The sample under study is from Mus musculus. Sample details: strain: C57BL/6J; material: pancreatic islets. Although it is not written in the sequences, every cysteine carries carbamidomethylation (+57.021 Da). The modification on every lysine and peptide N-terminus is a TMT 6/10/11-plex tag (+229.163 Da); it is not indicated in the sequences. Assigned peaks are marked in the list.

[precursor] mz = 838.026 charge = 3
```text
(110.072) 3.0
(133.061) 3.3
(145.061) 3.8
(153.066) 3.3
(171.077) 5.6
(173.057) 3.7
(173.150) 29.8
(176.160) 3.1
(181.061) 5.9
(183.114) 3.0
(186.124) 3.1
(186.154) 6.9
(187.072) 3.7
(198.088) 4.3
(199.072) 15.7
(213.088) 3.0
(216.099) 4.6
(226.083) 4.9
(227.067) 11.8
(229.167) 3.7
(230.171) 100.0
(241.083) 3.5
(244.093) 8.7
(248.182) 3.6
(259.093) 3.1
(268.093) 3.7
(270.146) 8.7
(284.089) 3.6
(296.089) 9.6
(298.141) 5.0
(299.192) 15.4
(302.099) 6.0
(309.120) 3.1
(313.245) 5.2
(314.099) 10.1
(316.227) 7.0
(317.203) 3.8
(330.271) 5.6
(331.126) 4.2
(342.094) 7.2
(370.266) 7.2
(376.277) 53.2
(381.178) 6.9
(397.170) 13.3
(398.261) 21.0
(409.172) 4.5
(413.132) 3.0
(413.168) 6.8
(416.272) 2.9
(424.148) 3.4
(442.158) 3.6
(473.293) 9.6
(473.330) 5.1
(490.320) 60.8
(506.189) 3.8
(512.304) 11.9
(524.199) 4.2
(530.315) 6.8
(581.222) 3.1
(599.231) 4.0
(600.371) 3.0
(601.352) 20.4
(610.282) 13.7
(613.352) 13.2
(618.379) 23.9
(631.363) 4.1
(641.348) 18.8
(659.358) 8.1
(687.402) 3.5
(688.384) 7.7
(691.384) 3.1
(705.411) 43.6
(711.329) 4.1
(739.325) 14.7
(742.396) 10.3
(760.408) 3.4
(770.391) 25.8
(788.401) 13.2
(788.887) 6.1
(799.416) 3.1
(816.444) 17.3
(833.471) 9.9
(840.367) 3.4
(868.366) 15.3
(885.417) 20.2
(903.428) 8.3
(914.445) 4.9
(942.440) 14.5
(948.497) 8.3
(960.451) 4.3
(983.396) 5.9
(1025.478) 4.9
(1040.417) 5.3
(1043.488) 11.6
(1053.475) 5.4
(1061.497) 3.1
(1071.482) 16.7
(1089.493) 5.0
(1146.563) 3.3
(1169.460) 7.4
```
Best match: unknown
Observed mass: 2511.056 Da